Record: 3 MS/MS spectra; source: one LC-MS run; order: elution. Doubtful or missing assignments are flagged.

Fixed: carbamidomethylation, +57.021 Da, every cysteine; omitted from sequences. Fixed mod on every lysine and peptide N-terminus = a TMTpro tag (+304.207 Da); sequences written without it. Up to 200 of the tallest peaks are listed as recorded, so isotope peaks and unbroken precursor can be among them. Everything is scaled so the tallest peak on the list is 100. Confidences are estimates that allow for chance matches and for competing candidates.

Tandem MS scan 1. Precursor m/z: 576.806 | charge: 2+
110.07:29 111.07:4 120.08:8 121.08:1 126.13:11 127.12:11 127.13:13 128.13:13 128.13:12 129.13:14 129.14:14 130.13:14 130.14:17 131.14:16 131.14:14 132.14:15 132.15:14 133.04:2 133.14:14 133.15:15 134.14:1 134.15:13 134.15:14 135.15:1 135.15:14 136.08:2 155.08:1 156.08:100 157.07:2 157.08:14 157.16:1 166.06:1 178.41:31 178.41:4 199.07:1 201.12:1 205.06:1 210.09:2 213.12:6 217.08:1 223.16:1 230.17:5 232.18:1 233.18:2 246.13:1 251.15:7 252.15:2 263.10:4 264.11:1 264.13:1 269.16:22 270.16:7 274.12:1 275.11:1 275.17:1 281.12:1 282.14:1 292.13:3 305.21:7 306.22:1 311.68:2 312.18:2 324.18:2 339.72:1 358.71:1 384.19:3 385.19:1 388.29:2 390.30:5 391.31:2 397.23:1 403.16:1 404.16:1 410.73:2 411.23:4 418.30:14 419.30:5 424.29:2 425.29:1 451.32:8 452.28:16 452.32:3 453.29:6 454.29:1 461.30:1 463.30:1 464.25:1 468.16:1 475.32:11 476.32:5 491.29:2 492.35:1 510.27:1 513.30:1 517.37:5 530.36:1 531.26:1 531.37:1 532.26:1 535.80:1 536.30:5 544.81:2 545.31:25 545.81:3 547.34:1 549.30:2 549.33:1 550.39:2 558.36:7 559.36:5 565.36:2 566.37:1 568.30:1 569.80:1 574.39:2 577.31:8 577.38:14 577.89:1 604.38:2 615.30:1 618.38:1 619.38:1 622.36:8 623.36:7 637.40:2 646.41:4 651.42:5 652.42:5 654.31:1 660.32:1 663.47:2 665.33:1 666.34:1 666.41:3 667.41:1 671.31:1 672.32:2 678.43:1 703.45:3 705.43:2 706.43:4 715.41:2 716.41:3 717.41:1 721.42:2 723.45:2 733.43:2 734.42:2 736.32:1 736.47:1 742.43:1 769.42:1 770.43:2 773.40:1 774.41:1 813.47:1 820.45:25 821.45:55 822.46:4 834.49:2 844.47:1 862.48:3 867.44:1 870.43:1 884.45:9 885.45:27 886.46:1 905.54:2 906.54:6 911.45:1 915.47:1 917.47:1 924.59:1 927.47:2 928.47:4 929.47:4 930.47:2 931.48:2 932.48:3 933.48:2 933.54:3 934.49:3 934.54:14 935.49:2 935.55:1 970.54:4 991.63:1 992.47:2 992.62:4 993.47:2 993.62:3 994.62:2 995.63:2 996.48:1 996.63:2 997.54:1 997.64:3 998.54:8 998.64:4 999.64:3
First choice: LGM(ox)FDLH, 0.99
Share of listed intensity explained: 54%
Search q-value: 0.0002
Organism: Bos taurus
Specificity: one end was not made by the enzyme
Order taken from the database: none
Peak identities: 156.08 = y1, 269.16 = y2, 384.19 = y3, 531.26 = y4, 418.30 = b1, 475.32 = b2, 622.36 = b3, 769.42 = b4, 884.45 = b5, 997.54 = b6, 251.15 = y2-H2O, 671.31 = y6-CH4SO, 558.36 = b3-CH4SO, 705.43 = b4-CH4SO, 820.45 = b5-CH4SO, 933.54 = b6-CH4SO, 390.30 = a1, 544.81 = p-CH4SO++, 110.07 = imm H, 120.08 = imm F, 305.21 = tag ion, 126.13 = tag reporter, 127.12 = tag reporter, 127.13 = tag reporter, 128.13 = tag reporter, 128.13 = tag reporter, 129.13 = tag reporter, 129.14 = tag reporter, 130.13 = tag reporter, 130.14 = tag reporter, 131.14 = tag reporter, 131.14 = tag reporter, 132.14 = tag reporter, 132.15 = tag reporter, 133.14 = tag reporter, 133.15 = tag reporter, 134.14 = tag reporter, 134.15 = tag reporter, 134.15 = tag reporter, 135.15 = tag reporter, 135.15 = tag reporter, 111.07 = imm H M+1, 121.08 = imm F M+1, 157.08 = y1 M+1, 252.15 = y2-H2O M+1, 270.16 = y2 M+1, 306.22 = tag ion M+1, 385.19 = y3 M+1, 391.31 = a1 M+1, 419.30 = b1 M+1, 476.32 = b2 M+1, 559.36 = b3-CH4SO M+1

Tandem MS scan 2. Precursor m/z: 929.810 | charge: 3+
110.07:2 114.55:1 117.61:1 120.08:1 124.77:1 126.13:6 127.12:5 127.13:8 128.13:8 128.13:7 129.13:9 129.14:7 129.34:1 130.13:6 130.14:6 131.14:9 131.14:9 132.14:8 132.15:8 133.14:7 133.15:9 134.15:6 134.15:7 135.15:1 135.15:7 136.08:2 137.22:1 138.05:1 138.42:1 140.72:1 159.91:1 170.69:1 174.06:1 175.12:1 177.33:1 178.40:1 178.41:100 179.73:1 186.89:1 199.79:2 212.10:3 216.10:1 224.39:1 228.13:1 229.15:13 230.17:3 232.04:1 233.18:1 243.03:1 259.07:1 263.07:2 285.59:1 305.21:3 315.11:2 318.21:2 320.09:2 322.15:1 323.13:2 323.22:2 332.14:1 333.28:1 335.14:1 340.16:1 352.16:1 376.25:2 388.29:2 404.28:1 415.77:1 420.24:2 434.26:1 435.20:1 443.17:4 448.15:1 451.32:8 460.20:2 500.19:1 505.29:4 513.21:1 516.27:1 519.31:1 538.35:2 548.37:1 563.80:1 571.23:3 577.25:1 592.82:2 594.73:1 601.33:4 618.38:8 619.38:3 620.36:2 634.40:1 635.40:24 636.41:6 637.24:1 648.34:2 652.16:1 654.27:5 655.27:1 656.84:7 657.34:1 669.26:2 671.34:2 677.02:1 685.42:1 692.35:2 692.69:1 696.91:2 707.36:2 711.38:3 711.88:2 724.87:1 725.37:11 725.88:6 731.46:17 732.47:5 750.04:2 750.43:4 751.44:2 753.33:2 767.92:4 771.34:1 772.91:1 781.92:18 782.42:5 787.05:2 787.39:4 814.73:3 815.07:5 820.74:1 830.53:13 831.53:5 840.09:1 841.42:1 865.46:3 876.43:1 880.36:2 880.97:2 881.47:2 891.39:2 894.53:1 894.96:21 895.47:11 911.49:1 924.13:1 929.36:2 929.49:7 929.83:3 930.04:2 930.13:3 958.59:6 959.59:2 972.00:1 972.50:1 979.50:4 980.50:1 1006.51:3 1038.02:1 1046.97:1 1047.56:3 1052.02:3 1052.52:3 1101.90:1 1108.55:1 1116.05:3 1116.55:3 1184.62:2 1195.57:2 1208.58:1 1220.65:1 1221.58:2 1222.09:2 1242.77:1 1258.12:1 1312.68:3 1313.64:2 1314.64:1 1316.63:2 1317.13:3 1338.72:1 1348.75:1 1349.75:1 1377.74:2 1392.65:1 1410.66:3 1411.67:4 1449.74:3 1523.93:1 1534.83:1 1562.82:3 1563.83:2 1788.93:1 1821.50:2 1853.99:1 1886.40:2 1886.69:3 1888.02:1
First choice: AELLVQM(ox)DGVGGTSENDDPSK selected as M+1, 0.99
Share of listed intensity explained: 39%
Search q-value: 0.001
Organism: Homo sapiens
Order taken from the database: M7-D8, G9-V10, G11-T13
Peak identities: 451.32 = y1, 538.35 = y2, 635.40 = y3, 318.21 = y3++, 750.43 = y4, 865.46 = y5, 979.50 = y6, 1108.55 = y7, 1195.57 = y8, 1410.66 = y11, 376.25 = b1, 505.29 = b2, 618.38 = b3, 731.46 = b4, 830.53 = b5, 958.59 = b6, 1220.65 = b8, 1392.65 = y11-H2O, 216.10 = int. GGT, 320.09 = int. M(ox)DG, 448.15 = int. QM(ox)DG, 305.21 = tag ion, 126.13 = tag reporter, 127.12 = tag reporter, 127.13 = tag reporter, 128.13 = tag reporter, 128.13 = tag reporter, 129.13 = tag reporter, 129.14 = tag reporter, 130.13 = tag reporter, 130.14 = tag reporter, 131.14 = tag reporter, 131.14 = tag reporter, 132.14 = tag reporter, 132.15 = tag reporter, 133.14 = tag reporter, 133.15 = tag reporter, 134.15 = tag reporter, 134.15 = tag reporter, 135.15 = tag reporter, 135.15 = tag reporter, 619.38 = b3 M+1, 636.41 = y3 M+1, 732.47 = b4 M+1, 751.44 = y4 M+1, 831.53 = b5 M+1, 959.59 = b6 M+1, 980.50 = y6 M+1, 1411.67 = y11 M+1

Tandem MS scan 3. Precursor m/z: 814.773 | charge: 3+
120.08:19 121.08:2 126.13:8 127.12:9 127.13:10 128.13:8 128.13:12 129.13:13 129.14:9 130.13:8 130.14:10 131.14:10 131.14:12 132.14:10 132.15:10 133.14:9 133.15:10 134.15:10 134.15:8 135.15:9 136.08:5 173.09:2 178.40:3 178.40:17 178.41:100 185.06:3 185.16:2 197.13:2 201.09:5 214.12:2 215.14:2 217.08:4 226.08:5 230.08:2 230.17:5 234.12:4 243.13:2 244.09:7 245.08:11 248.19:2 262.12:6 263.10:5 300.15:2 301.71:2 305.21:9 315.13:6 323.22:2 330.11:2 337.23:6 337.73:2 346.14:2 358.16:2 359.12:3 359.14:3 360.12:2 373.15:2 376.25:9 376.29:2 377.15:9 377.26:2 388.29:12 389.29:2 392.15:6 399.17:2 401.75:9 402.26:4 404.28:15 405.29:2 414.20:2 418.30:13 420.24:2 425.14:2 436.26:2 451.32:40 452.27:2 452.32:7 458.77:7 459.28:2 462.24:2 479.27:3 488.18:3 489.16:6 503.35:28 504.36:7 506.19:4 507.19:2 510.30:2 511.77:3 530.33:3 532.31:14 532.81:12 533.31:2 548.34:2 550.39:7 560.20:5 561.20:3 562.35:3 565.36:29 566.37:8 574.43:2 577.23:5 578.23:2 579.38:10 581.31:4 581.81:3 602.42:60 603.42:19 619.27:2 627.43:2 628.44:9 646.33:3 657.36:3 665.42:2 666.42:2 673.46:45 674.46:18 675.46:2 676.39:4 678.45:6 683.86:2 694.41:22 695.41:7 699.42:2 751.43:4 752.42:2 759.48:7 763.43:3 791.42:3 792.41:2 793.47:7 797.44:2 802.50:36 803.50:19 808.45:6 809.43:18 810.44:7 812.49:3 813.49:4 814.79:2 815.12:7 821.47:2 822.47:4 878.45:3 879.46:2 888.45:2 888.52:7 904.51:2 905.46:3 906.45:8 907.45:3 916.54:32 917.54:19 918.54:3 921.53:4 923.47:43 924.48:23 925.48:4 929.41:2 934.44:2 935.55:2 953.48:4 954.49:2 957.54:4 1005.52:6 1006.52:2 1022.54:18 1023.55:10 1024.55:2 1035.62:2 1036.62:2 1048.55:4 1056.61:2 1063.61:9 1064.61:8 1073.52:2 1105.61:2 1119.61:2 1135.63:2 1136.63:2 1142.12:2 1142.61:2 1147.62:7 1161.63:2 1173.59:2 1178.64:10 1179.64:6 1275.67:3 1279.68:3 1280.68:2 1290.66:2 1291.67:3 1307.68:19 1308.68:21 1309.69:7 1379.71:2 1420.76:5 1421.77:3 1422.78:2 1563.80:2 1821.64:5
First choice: VVVAENFDEIVNN(deam)ENK, 0.80; or VVVAENFDEIVN(deam)NENK, 0.15
Same sequence; the site is what is uncertain.
Organism: Homo sapiens
Peak identities for the first candidate: 451.32 = y1, 565.36 = y2, 694.41 = y3, 809.43 = y4, 923.47 = y5, 462.24 = y5++, 1022.54 = y6, 511.77 = y6++, 1135.63 = y7, 1379.71 = y9, 404.28 = b1, 503.35 = b2, 602.42 = b3, 673.46 = b4, 802.50 = b5, 916.54 = b6, 1063.61 = b7, 1178.64 = b8, 1307.68 = b9, 1420.76 = b10, 548.34 = y2-NH3, 676.39 = y3-H2O, 791.42 = y4-H2O, 792.41 = y4-NH3, 905.46 = y5-H2O, 906.45 = y5-NH3, 1005.52 = y6-NH3, 1290.66 = b9-NH3, 376.29 = a1, 574.43 = a3, 1035.62 = a7, 1279.68 = a9, 173.09 = int. AE-CO, 201.09 = int. AE, 214.12 = int. VN, 215.14 = int. EI-CO, 217.08 = int. DE-CO, 226.08 = int. EN-H2O, 230.08 = int. NN(deam), 234.12 = int. NF-CO, 243.13 = int. EI, 244.09 = int. EN, 245.08 = int. DE, 262.12 = int. NF, 263.10 = int. FD, 300.15 = int. VAE, 315.13 = int. AEN, 358.16 = int. DEI, 359.12 = int. NN(deam)E, 377.15 = int. NFD, 392.15 = int. FDE, 414.20 = int. VAEN, 506.19 = int. ENFD, 120.08 = imm F, 305.21 = tag ion, 126.13 = tag reporter, 127.12 = tag reporter, 127.13 = tag reporter, 128.13 = tag reporter, 128.13 = tag reporter, 129.13 = tag reporter, 129.14 = tag reporter, 130.13 = tag reporter, 130.14 = tag reporter, 131.14 = tag reporter, 131.14 = tag reporter, 132.14 = tag reporter, 132.15 = tag reporter, 133.14 = tag reporter, 133.15 = tag reporter, 134.15 = tag reporter, 134.15 = tag reporter, 135.15 = tag reporter, 121.08 = imm F M+1, 405.29 = b1 M+1, 452.32 = y1 M+1, 504.36 = b2 M+1, 507.19 = int. ENFD M+1, 566.37 = y2 M+1, 603.42 = b3 M+1, 674.46 = b4 M+1, 675.46 = b4 M+2, 695.41 = y3 M+1, 803.50 = b5 M+1, 810.44 = y4 M+1, 907.45 = y5-NH3 M+1, 917.54 = b6 M+1, 918.54 = b6 M+2, 924.48 = y5 M+1, 925.48 = y5 M+2, 1006.52 = y6-NH3 M+1, 1023.55 = y6 M+1, 1024.55 = y6 M+2, 1036.62 = a7 M+1, 1064.61 = b7 M+1, 1136.63 = y7 M+1, 1179.64 = b8 M+1, 1280.68 = a9 M+1, 1291.67 = b9-NH3 M+1, 1308.68 = b9 M+1, 1309.69 = b9 M+2, 1421.77 = b10 M+1, 1422.78 = b10 M+2

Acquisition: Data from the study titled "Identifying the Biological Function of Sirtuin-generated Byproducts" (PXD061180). Sample source (organism): Homo sapiens. Sample details: strain: HCT116; material: cell lysate; extract: soluble fraction after 48-58 °C heat gradient; multiplexed treatments: water control, O-acetyl-ADP-ribose, ADP-ribose, nicotinamide, NAD, AMP (1 mM each). The protease used was trypsin. Instrument and fragmentation method: Orbitrap Fusion Lumos, HCD.